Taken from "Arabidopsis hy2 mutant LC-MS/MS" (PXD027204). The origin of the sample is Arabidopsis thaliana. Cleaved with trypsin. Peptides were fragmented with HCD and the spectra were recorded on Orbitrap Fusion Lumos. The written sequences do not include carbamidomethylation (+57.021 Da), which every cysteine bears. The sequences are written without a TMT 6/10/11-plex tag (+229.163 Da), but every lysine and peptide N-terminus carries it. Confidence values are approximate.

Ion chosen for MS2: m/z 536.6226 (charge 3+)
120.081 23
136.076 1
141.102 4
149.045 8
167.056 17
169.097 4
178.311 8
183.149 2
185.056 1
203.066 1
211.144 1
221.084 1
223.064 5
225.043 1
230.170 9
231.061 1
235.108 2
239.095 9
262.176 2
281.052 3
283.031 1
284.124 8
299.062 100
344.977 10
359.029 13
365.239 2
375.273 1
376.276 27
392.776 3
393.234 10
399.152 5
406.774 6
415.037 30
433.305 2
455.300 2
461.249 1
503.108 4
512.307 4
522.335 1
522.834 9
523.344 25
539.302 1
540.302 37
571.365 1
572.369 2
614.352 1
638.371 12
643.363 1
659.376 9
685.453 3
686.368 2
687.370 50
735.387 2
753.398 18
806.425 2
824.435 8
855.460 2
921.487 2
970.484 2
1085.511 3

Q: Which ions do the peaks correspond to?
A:
376.276 y1
523.344 y2
262.176 y2^2
638.371 y3
753.398 y4
824.435 y5
921.487 y6
461.249 y6^2
393.234 b1
540.302 b2
687.370 b3
855.460 b5
970.484 b6
1085.511 b7
735.387 y4-H2O
806.425 y5-H2O
365.239 a1
512.307 a2
659.376 a3
141.102 internal PA-CO
169.097 internal PA
203.066 internal DD-CO
231.061 internal DD
284.124 internal PAD
399.152 internal PADD
120.081 imm. F
136.076 imm. Y
230.170 tag ion

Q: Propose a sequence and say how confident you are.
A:
* YFFPADDFK (99%)

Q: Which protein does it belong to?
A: HXXXD-type acyl-transferase family protein (At3g50270, A0A384L9F6), residues 130 to 138 (not unique: other genes encoding it, 3).